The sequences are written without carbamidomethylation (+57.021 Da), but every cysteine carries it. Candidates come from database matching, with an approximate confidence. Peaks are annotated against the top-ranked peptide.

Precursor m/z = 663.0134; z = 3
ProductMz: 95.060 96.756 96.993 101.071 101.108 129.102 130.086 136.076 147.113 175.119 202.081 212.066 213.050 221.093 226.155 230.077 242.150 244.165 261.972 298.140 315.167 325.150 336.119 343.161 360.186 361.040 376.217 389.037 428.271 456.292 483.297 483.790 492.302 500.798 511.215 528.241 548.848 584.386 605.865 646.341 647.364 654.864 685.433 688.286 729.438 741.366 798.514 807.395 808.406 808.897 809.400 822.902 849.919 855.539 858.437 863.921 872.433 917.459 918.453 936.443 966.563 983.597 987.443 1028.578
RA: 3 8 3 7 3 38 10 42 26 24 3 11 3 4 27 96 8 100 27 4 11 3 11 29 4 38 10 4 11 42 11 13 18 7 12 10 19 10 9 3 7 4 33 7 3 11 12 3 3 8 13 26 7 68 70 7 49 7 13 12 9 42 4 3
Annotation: 101.108 (immonium K); 129.102 (y1-18); 130.086 (y1-17); 136.076 (immonium Y); 147.113 (y1); 226.155 (y2-18); 244.165 (y2); 500.798 (y9^2+); 688.286 (b6); 741.366 (b14^2+); 822.902 (b15^2+); 863.921 (b16-17^2+); 872.433 (b16^2+); 987.443 (b9)
Top candidate: RTEGEDVAEARPIGYVPK
Certainty: 90%
Bonds covered: 6 of 17 | Source protein: phosphoenolpyruvate carboxykinase (GTP) (TRIADDRAFT_49773, B3RIR2) | Position in protein: 529-546

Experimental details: The biological material was derived from Trichoplax sp. H2. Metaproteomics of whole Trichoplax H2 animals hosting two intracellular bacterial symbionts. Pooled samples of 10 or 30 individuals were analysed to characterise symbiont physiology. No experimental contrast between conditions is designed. Sample details: material: whole animals. The protease here was trypsin. Data were collected with HCD fragmentation on Q Exactive.